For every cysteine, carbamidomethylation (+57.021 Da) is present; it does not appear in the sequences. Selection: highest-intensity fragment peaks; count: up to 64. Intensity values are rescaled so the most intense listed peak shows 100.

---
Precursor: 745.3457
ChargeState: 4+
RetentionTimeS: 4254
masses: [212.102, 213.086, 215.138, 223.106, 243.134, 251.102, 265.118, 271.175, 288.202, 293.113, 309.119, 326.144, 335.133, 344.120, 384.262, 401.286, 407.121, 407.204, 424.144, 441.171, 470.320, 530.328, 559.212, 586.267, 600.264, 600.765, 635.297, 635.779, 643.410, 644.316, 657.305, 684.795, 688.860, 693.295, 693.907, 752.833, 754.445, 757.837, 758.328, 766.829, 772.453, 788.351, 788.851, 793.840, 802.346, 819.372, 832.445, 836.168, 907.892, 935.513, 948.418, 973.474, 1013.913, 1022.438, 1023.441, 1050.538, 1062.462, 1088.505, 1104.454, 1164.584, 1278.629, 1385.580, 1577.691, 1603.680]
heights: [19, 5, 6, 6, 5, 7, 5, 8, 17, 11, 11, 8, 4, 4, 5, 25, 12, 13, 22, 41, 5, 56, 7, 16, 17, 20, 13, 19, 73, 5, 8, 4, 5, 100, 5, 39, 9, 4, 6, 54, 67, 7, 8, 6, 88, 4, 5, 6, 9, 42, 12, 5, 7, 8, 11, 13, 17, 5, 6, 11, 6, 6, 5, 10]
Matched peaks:
| m/z | ion |
|---|---|
| 288.202 | y2 |
| 401.286 | y3 |
| 530.328 | y4 |
| 643.410 | y5 |
| 772.453 | y6 |
| 935.513 | y7 |
| 1050.538 | y8 |
| 1164.584 | y9 |
| 1278.629 | y10 |
| 251.102 | b2 |
| 407.204 | b3 |
| 635.297 | b5 |
| 819.372 | b7 |
| 948.418 | b8 |
| 1062.462 | b10 |
| 600.264 | b11^2+ |
| 635.779 | b12^2+ |
| 1385.580 | b13 |
| 693.295 | b13^2+ |
| 766.829 | b14^2+ |
| 1603.680 | b15 |
| 802.346 | b15^2+ |
| 907.892 | b17^2+ |
| 1022.438 | b19^2+ |
| 271.175 | y2-17 |
| 384.262 | y3-17 |
| 754.445 | y6-18 |
| 758.328 | b14-17^2+ |
| 793.840 | b15-17^2+ |
| 1013.913 | b19-17^2+ |
| 223.106 | a2 |
| 212.102 | int. PN |
| 215.138 | int. EI-28 |
| 243.134 | int. EI |
| 265.118 | int. YE-28 |
| 293.113 | int. YE |
| 326.144 | int. PNN |
| 344.120 | int. NND |
| 441.171 | int. PNND |
| 600.765 | b11^2+ M+1 |
Proposed peptides:
1. SYRPMPSEGGHADFAPNNDYEIELLR (0.99)
PTMs: none
Theoretical neutral mass: 2977.3665 Da
Explained intensity: 80%
Bonds covered: 20 of 25
Protein match: Glucokinase (glk, A0A0K2G7X1)
Position in protein: 174-199
Measured neutral mass: 2977.354 Da

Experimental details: Sample from Nitrospira moscoviensis. Conditions of this sample: run type: fraction series; strain: M-1; genome: NZ_CP011801.1; material: cells; medium: NOB mineral salts medium with nitrite; setting: membrane bioreactor, steady state; extract: soluble protein fraction, high pH reversed-phase fractionated; fraction: high pH fraction 8. Proteolysis: trypsin. Instrument of acquisition: Q Exactive.